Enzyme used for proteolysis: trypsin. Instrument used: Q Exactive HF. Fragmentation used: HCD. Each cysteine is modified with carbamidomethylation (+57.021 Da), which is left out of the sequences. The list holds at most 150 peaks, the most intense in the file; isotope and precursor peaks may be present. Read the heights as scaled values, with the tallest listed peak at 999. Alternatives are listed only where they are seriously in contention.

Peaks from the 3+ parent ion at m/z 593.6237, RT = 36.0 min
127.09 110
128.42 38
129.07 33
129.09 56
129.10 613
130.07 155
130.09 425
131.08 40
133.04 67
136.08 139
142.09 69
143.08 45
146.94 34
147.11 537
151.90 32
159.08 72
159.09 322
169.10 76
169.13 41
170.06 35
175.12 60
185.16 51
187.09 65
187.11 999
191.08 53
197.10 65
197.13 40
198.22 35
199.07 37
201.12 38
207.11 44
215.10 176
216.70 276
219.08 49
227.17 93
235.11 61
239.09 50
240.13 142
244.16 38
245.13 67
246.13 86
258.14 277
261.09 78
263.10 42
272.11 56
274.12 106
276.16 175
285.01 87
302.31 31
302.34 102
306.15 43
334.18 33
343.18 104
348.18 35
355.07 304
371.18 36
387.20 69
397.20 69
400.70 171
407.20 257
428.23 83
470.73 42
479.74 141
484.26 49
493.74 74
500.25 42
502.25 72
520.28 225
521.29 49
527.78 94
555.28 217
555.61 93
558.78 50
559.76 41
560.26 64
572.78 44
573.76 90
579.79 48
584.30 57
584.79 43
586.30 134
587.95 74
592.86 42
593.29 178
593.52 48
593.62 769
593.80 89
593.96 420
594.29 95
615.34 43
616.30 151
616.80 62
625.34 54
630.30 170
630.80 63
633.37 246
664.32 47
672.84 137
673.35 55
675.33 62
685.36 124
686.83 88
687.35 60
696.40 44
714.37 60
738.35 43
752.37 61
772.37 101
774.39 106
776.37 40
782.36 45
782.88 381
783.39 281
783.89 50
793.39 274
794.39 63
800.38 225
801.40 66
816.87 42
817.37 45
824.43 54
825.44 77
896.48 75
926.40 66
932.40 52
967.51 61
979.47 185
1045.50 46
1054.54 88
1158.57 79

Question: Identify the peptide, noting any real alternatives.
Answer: DVGRKEDWCLLMEK
P(correct): 0.99

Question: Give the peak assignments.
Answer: 147.11 y1, 276.16 y2, 407.20 y3, 520.28 y4, 633.37 y5, 793.39 y6, 397.20 y6++, 979.47 y7, 782.88 y12++, 555.28 y13+++, 215.10 b2, 428.23 b4, 685.36 b6, 343.18 b6++, 800.38 b7, 400.70 b7++, 493.74 b8++, 573.76 b9++, 630.30 b10++, 686.83 b11++, 752.37 b12++, 816.87 b13++, 129.10 y1-H2O, 130.09 y1-NH3, 258.14 y2-H2O, 130.07 y2-NH3++, 615.34 y5-H2O, 776.37 y6-NH3, 334.18 b6-H2O++, 782.36 b7-H2O, 187.11 a2, 587.95 prec-NH3+++, 593.62 prec+++, 227.17 internal LL, 245.13 internal LM, 246.13 internal CL-CO, 261.09 internal ME, 274.12 internal CL, 387.20 internal CLL, 133.04 C(cam) immonium, 159.09 W immonium, 521.29 y4 13C, 555.61 y13+++ 13C, 593.96 prec+++ 13C, 594.29 prec+++ 13C2, 630.80 b10++ 13C, 783.39 y12++ 13C, 783.89 y12++ 13C2, 794.39 y6 13C, 817.37 b13++ 13C